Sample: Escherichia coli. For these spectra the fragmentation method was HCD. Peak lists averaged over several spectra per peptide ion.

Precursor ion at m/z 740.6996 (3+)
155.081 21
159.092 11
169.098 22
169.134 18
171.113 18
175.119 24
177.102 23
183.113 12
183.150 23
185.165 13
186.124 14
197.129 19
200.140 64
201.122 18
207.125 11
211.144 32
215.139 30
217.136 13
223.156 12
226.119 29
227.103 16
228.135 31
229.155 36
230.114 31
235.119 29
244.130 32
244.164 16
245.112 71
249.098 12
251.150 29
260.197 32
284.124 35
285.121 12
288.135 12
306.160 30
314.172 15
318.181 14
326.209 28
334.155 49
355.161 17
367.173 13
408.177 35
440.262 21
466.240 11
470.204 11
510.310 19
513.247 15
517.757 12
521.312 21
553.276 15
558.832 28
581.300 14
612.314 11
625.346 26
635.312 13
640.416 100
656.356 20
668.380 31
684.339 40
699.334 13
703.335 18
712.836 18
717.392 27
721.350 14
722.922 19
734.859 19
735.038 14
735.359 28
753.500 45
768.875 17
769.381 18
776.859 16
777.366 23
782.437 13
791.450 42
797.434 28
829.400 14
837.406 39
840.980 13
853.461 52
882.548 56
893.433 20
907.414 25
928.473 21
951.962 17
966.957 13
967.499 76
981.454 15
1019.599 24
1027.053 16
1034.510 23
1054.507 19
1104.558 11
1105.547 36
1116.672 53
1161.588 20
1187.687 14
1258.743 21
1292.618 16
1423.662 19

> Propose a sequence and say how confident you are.
LGFTQHLMMGHNGQFGGFLK
Certainty: confident, 99%

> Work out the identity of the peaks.
967.50 is y9, 853.46 is y8, 684.34 is b6, 837.41 is y15 2+, 260.20 is y2, 668.38 is y6, 797.43 is b7, 907.41 is b17 2+, 777.37 is b14 2+ isotope, 521.31 is y5, 928.47 is b8, 656.36 is a6, 1161.59 is y11, 1423.66 is y13, 712.84 is b13 2+, 769.38 is y14 2+ isotope, 171.11 is b2, 768.88 is y14 2+, 951.96 is y17 2+, 1292.62 is y12, 776.86 is b14 2+, 581.30 is y11 2+, 318.18 is b3, 735.04 is precursor-NH3 3+, 367.17 is TQH internal, 1104.56 is y10

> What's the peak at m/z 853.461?
The peak at m/z 853.461 is y8: the last 8 residues (GQFGGFLK), charge 1+.

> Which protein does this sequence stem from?
Cellulose biosynthesis protein BcsG (bcsG, P37659), residues 315 to 334.